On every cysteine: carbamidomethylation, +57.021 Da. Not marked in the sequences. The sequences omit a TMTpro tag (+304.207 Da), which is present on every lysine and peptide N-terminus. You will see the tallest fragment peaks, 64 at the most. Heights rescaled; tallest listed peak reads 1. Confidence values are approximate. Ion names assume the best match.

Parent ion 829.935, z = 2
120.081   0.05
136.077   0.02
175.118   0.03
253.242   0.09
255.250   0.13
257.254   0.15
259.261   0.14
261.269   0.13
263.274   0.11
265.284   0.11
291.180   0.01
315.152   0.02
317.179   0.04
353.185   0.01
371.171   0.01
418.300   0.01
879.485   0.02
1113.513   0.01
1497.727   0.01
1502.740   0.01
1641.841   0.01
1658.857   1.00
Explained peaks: 175.118: y1, 1113.513: y8, 418.300: b1, 879.485: b5, 1658.857: p, 120.081: Imm-F, 136.077: Imm-Y
Rank 1: LQGFEQQWYR
Probability: 90%
Alternative assignments: none
Elemental formula: C71[13C]7H112N18[15N]2O20
Calculated mass: 1657.8537 Da
Bond coverage: 4 of 9
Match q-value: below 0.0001
Measured neutral mass: 1657.855 Da

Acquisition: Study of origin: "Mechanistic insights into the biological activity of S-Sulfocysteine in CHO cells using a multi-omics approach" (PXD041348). Sample species: Cricetulus griseus. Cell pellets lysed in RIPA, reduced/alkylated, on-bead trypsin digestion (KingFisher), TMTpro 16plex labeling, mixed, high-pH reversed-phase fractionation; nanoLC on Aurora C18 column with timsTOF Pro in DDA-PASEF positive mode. Sample conditions: run type: fraction series; strain: CHO-K1 GS; material: cells; extract: tryptic peptides, high pH reversed-phase fraction; fraction: fraction 3. Proteins were subjected to digestion with trypsin. The spectra were recorded on timsTOF Pro.